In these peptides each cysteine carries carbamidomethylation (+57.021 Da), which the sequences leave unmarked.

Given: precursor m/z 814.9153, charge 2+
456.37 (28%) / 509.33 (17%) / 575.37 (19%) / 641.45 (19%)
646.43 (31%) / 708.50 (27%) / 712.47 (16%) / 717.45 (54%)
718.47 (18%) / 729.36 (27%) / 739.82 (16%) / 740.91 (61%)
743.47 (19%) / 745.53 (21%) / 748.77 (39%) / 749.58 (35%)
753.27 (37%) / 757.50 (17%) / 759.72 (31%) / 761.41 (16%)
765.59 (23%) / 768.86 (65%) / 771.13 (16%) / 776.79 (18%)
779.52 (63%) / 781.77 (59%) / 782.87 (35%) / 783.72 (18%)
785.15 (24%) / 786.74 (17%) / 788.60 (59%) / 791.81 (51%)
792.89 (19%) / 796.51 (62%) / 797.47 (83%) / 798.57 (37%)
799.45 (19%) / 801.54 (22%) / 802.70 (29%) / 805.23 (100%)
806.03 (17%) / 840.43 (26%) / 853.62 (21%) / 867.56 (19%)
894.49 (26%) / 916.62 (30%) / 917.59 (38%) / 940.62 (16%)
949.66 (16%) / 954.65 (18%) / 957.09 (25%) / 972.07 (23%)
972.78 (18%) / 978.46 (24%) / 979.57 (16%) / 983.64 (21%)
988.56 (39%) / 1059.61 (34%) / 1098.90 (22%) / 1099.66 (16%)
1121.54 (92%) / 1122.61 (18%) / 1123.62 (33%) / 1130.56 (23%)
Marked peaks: 575.37 [y5+]; 641.45 [b7+]; 646.43 [y6+]; 712.47 [b8+]; 717.45 [y7+]; 718.47 [y7+ isotope]; 894.49 [b10-H2O+]; 917.59 [y9+]; 983.64 [b11+]; 988.56 [y10+]; 1059.61 [y11+]; 1130.56 [y12+]
Putative IDs:
  IDAQAAAATVAAAEAER (fairly high, 90%)
Modifications: none; Molecular formula: C67H113N21O26; Calculated monoisotopic mass: 1627.8166 Da; Matched intensity: 17%; Bonds covered: 7 of 16; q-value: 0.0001; Protein's organism: Chlamydomonas reinhardtii; Stretches of unproven order: I1-A5, T9-V10, A13-R17

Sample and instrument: Sample origin: Chlamydomonas reinhardtii. Recorded for this sample: run type: fraction series; material: whole cells; fraction: 50. The digestion used trypsin. Acquired with CID fragmentation. Fragment masses are of low resolution, good to about 0.5 m/z.